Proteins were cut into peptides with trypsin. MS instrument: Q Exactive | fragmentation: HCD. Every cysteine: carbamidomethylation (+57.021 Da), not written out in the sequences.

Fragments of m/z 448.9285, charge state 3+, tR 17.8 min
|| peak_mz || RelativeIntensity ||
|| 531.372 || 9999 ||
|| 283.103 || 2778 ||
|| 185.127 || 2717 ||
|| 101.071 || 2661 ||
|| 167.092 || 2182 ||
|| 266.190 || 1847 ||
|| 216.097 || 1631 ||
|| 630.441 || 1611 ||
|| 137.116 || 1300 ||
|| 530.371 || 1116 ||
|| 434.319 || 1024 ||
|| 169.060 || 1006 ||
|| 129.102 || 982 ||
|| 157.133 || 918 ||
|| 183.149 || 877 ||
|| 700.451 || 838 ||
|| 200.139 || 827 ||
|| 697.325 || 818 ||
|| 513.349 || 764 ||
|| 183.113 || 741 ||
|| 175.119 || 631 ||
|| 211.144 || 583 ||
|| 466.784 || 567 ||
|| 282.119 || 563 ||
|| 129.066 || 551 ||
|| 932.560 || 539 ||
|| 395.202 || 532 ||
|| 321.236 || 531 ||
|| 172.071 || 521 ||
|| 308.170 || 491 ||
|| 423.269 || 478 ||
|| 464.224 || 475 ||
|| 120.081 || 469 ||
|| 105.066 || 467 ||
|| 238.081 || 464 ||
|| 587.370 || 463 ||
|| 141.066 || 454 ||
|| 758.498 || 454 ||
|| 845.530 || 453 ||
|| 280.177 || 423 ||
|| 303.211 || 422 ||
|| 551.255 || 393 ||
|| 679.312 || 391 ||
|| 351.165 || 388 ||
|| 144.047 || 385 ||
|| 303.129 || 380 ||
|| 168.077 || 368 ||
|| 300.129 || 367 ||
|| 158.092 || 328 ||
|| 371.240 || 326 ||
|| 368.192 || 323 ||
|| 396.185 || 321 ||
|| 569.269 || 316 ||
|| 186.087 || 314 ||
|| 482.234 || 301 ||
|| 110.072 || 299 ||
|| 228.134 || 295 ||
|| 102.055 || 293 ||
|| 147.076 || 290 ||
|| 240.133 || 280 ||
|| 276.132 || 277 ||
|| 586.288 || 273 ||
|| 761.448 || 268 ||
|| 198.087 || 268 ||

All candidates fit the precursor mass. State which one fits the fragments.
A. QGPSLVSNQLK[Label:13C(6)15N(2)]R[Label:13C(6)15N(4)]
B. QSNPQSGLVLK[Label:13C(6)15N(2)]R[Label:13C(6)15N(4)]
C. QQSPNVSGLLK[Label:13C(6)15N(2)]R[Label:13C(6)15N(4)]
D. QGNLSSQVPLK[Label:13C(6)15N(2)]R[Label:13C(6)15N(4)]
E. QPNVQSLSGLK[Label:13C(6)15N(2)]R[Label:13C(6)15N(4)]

(D)
The b and y ions that match come to 4 for A, 4 for B, 3 for C, 13 for D and 3 for E.

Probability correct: 0.99
Fragment annotation: a1 = 101.071 | a2 = 158.092 | b2-H2O = 168.077 | b2-NH3 = 169.060 | int(GN) = 172.071 | int(PL-CO) = 183.149 | y1 = 185.127 | b2 = 186.087 | int(SQ-H2O) = 198.087 | int(NL-CO) = 200.139 | int(PL) = 211.144 | int(SQ) = 216.097 | int(NL) = 228.134 | y4++ = 266.190 | b3-H2O = 282.119 | b3-NH3 = 283.103 | b3 = 300.129 | int(SSQ) = 303.129 | y2 = 321.236 | y6-NH3++ = 371.240 | b4-H2O = 395.202 | b4-NH3 = 396.185 | y7++ = 423.269 | y3 = 434.319 | y8++ = 466.784 | b5-H2O = 482.234 | y4 = 531.372 | b6-H2O = 569.269 | y5 = 630.441 | b7-H2O = 697.325 | y6 = 758.498 | y7 = 845.530 | y8 = 932.560